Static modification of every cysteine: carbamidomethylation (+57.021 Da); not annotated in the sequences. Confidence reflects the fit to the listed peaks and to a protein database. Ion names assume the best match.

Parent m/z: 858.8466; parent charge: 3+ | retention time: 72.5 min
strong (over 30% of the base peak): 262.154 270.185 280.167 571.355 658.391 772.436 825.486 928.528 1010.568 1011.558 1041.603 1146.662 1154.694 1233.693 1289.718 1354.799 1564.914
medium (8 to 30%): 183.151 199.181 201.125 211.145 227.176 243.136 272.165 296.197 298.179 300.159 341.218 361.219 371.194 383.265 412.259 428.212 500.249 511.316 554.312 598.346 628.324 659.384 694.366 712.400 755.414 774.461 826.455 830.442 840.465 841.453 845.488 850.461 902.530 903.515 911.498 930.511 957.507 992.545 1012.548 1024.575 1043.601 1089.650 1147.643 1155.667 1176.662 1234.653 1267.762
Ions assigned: {"262.154": "y2", "361.219": "y3", "571.355": "y5", "658.391": "y6", "772.436": "y7", "928.528": "y8", "1041.603": "y9", "1154.694": "y10", "1267.762": "y11", "1354.799": "y12", "1564.914": "y14", "270.185": "b3", "383.265": "b4", "511.316": "b6", "598.346": "b7", "712.400": "b9", "825.486": "b10", "1010.568": "b12", "755.414": "y7-NH3", "911.498": "y8-NH3", "1024.575": "y9-NH3", "774.461": "y14-NH3++", "992.545": "b12-H2O", "1289.718": "b15-H2O", "183.151": "internal PL-CO", "199.181": "internal LL-CO", "201.125": "internal LS", "211.145": "internal PL", "227.176": "internal LL", "280.167": "internal PLS-H2O", "298.179": "internal PLS", "341.218": "internal AVLG"}
Rank 1: VAVLGASGGIGQPLSLLLK(fo)NSPLVSR 0.90
Precursor mass error: +10.7 ppm; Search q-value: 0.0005; Protein: Malate dehydrogenase, mitochondrial (MDH2, P40926); Location: 27-52; Order not fixed by the main ion series: V1-V3, G5-A6, G11-Q12, P13-L14, P22-L23, S25-R26

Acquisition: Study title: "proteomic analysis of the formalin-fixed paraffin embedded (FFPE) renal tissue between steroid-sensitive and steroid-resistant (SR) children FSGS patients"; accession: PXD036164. The sample was obtained from Homo sapiens. Sample conditions: material: kidney biopsy, formalin-fixed paraffin-embedded; clinical group: focal segmental glomerulosclerosis (children). The digestion used trypsin. Fragmentation by HCD; spectra measured on Q Exactive HF.